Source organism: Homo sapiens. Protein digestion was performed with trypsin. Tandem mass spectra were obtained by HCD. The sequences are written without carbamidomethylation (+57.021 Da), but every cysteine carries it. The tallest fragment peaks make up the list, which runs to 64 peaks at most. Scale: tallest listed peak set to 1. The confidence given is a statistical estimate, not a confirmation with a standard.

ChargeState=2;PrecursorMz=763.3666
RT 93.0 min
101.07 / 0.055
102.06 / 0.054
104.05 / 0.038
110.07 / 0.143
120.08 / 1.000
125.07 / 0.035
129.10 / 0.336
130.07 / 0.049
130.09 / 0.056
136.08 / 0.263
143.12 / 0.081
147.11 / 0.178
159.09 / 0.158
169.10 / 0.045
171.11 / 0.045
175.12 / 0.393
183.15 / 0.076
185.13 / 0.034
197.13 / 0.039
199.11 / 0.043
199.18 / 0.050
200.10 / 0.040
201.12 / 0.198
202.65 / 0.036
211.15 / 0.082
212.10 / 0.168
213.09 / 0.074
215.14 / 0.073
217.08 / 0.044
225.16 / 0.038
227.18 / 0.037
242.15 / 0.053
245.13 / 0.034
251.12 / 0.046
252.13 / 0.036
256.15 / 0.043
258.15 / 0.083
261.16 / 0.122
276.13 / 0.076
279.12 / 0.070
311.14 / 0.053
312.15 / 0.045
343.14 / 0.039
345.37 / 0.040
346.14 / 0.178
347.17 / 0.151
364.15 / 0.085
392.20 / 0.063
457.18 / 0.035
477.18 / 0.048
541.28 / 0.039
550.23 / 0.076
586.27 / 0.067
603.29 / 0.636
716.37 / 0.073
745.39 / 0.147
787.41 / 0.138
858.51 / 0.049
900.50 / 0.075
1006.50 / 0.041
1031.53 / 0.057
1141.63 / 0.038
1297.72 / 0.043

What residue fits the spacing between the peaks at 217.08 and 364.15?
Observed difference: 147.07. Matching residue: phenylalanine (F). Residue mass: 147.07.

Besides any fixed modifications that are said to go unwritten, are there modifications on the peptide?
Affirmative: deamidation on N1.

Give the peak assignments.
imm. M 104.05
imm. F 120.08
y1-H2O 129.10
y1-NH3 130.09
y1 147.11
int LP-CO 183.15
int IA 185.13
int LP 211.15
int PN 212.10
b2 217.08
int MI 245.13
int FM-CO 251.12
y2 261.16
int FM 279.12
int PNM 343.14
b3-H2O 346.14
b3 364.15
y3 392.20
b4-H2O 477.18
y5-NH3 586.27
y5 603.29
y6 716.37
y7 787.41
y8 900.50
y9 1031.53

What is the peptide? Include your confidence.
N[Deamidated]TFMMIALPNMNK (99%)

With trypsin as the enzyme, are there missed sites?
No, none.

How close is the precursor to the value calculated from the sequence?
Compared with the calculated m/z (763.3642), the error amounts to +3.1 ppm.